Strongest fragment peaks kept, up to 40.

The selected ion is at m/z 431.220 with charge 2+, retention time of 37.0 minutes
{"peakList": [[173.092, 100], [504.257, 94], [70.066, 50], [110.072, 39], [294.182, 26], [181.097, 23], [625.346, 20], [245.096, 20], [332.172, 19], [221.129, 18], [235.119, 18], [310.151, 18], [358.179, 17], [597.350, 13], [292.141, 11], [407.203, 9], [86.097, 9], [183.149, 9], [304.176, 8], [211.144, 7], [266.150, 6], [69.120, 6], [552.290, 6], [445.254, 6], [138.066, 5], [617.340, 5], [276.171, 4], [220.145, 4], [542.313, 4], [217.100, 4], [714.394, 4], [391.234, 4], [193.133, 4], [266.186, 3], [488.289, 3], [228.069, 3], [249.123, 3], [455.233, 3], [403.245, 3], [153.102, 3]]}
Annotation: 173.092 y2, 310.151 y3, 407.203 y4, 504.257 y5, 617.340 y6, 714.394 y7, 245.096 b2, 358.179 b3, 455.233 b4, 552.290 b5, 292.141 y3-H2O, 181.097 b2-CH4SO, 294.182 b3-CH4SO, 391.234 b4-CH4SO, 488.289 b5-CH4SO, 625.346 b6-CH4SO, 217.100 a2, 183.149 int. PL-CO, 211.144 int. PL, 235.119 int. PH, 332.172 int. PPH, 445.254 int. LPPH, 542.313 int. PLPPH, 70.066 Imm-P, 86.097 Imm-L/I, 110.072 Imm-H
Assignment: M(ox)PLPPHPG
Confidence: very high
Elemental formula: C39H60N10O10S; Intensity explained: 86%; Bond coverage: 6 of 7; Order not fixed by the main ion series: P7-G8

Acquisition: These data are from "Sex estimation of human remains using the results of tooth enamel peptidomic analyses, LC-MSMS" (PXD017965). Derived from Homo sapiens. Recorded for this sample: material: tooth enamel (archaeological remains). There was no protease digestion in this experiment. These spectra were measured on Q Exactive.